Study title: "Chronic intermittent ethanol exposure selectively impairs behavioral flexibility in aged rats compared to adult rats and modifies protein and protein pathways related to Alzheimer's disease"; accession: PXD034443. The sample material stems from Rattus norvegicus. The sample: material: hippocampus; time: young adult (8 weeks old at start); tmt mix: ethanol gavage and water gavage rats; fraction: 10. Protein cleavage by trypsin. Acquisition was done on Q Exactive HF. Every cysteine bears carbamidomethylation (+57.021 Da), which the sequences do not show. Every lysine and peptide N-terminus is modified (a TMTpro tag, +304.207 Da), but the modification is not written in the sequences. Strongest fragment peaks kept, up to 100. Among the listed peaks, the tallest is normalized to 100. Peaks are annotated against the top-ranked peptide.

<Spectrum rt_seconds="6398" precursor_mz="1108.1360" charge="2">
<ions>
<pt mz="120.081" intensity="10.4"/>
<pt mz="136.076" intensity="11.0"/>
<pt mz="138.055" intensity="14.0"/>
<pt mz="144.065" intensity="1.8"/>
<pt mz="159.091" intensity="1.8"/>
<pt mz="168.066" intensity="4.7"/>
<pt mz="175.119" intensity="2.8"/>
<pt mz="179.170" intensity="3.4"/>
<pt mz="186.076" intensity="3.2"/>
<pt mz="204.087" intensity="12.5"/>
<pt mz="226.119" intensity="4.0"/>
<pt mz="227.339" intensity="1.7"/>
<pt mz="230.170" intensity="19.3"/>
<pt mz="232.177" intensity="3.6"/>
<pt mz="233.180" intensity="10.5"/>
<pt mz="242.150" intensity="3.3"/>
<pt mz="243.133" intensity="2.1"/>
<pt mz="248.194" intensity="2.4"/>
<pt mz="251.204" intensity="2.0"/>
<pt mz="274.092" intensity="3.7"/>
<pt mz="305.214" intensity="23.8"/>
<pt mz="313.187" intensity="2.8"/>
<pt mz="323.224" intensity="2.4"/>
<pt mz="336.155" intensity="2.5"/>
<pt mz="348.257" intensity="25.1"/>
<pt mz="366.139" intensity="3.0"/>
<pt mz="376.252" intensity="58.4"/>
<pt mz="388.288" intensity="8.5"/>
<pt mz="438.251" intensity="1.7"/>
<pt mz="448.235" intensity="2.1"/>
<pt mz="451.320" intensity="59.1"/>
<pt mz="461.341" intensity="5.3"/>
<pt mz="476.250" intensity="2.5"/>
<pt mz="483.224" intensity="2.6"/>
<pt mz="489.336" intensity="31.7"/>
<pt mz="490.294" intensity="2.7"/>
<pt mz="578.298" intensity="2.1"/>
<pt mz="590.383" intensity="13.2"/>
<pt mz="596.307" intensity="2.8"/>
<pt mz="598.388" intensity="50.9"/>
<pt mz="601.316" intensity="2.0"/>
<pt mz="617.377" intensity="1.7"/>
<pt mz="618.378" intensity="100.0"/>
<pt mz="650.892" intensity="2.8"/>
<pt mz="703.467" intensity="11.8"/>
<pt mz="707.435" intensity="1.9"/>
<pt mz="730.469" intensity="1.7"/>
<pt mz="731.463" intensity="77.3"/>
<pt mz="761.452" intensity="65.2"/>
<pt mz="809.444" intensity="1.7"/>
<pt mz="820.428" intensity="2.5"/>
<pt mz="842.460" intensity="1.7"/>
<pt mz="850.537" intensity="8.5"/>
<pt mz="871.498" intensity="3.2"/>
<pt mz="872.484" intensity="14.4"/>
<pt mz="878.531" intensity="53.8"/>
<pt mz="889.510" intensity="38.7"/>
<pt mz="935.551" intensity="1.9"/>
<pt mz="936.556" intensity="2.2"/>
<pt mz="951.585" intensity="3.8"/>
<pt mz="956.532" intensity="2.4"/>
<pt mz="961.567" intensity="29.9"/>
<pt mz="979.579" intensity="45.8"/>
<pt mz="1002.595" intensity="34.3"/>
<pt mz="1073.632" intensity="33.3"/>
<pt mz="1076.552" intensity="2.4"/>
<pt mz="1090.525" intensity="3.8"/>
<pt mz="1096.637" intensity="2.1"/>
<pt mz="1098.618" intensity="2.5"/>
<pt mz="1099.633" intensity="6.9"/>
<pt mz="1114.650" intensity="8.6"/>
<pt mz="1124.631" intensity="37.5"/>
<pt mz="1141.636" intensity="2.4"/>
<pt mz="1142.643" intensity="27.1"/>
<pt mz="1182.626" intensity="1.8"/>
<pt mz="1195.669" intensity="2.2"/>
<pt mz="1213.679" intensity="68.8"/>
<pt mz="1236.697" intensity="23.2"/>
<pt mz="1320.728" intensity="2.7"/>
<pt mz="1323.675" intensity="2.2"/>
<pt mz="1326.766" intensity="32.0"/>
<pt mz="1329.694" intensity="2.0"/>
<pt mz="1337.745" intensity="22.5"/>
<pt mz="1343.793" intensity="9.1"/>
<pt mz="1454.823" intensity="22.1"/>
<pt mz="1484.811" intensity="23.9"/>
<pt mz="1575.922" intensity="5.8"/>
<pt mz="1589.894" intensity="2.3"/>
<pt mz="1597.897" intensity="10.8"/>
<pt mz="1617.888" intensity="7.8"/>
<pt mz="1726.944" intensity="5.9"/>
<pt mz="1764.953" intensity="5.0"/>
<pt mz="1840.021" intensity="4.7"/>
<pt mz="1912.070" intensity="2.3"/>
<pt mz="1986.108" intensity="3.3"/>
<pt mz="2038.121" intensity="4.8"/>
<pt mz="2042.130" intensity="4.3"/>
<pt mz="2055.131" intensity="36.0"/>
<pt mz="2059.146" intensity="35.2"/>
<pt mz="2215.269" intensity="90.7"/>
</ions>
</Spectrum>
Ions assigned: 120.081 [imm. F], 136.076 [imm. Y], 242.150 [int. LQ], 243.133 [int. LE], 305.214 [cleaved tag], 313.187 [int. ALQ], 336.155 [int. TYA], 348.257 [a1], 376.252 [b1], 451.320 [y1], 461.341 [a2], 476.250 [int. YALQ], 483.224 [int. FTYA], 489.336 [b2], 590.383 [a3], 598.388 [y2], 618.378 [b3], 703.467 [a4], 731.463 [b4], 761.452 [y3], 850.537 [a5], 871.498 [y4-H2O], 872.484 [y4-NH3], 878.531 [b5], 889.510 [y4], 951.585 [a6], 961.567 [b6-H2O], 979.579 [b6], 1002.595 [y5], 1073.632 [y6], 1099.633 [precursor-NH3²⁺], 1114.650 [a7], 1124.631 [b7-H2O], 1142.643 [b7], 1195.669 [b8-H2O], 1213.679 [b8], 1236.697 [y7], 1320.728 [y8-NH3], 1326.766 [b9], 1337.745 [y8], 1454.823 [b10], 1484.811 [y9], 1589.894 [a11], 1597.897 [y10], 1617.888 [b11], 1726.944 [y11], 1764.953 [b12], 1840.021 [y12], 2215.269 [precursor]
Candidate sequences:
* ALEIFTYALQYFK (firm, 99%)
Modified residues: only the fixed ones
Monoisotopic mass: 2214.2586 Da
Precursor mass error: -0.5 ppm
Explained intensity: 83%
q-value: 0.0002
Measured neutral mass: 2214.257 Da
Residues whose order the peaks leave open: none